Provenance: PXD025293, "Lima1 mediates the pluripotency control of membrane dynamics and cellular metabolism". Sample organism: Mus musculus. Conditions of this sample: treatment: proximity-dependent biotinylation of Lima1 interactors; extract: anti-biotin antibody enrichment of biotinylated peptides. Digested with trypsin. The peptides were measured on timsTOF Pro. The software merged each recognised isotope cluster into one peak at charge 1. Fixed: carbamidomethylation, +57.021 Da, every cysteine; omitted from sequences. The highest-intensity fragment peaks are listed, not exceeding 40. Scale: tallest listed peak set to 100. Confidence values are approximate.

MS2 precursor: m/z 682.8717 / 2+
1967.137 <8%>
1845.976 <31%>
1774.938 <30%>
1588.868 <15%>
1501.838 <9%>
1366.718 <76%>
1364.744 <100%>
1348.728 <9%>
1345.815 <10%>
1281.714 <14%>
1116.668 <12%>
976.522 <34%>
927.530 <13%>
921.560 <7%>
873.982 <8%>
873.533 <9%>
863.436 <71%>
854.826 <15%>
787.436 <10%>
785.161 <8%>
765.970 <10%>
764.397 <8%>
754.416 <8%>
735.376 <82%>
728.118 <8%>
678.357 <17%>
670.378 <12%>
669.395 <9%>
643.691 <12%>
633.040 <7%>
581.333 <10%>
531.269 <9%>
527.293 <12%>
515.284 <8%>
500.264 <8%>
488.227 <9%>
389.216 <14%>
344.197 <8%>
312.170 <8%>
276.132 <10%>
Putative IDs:
1) GAFLLQGFIQDR 90%
Modified residues: none; Formula: C63H97N17O17; Calculated mass: 1363.7248 Da; Share of listed intensity explained: 30%; Precursor neutral mass: 1363.729 Da; Order not fixed by the main ion series: G1-F3, F8-R12
Fragment matches: b3 = 276.132, b4 = 389.216, y5 = 678.357, y6 = 735.376, y7 = 863.436, y8 = 976.522